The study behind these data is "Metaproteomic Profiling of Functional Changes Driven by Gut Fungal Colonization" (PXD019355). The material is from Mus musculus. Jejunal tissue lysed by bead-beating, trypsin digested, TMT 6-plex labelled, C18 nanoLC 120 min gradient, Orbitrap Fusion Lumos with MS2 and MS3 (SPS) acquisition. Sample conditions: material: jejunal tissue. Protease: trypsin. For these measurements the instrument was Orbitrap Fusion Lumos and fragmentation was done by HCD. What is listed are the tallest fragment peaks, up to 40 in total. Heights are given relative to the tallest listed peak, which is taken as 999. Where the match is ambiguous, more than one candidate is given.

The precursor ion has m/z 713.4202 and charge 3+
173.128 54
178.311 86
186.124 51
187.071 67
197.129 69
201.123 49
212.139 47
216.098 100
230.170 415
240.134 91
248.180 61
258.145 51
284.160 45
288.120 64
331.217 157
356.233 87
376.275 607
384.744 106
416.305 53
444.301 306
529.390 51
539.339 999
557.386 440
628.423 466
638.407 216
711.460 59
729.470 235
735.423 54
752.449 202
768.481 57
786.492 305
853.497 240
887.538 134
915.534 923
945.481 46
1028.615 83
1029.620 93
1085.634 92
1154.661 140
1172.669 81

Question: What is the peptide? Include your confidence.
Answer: [+229.1629]-TILATGELGSLTNVYK[+229.1629] (99%)

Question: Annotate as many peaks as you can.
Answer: 376.275 y1; 539.339 y2; 638.407 y3; 752.449 y4; 853.497 y5; 331.217 b1; 444.301 b2; 557.386 b3; 628.423 b4; 729.470 b5; 786.492 b6; 915.534 b7; 1028.615 b8; 1085.634 b9; 1172.669 b10; 735.423 y4-NH3; 711.460 b5-H2O; 768.481 b6-H2O; 1154.661 b10-H2O; 416.305 a2; 529.390 a3; 887.538 a7; 173.128 SL-CO internal; 187.071 GE internal; 201.123 SL internal; 216.098 TN internal; 240.134 LGS-H2O internal; 258.145 LGS internal; 288.120 TGE internal; 230.170 tag ion; 1029.620 b8 iso1

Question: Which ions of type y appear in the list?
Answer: y1, y2, y3, y4 and y5.

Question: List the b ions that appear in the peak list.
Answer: b1, b2, b3, b4, b5, b6, b7, b8, b9 and b10.

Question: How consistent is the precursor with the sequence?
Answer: The theoretical m/z is 713.4206, which gives an error of -0.6 ppm.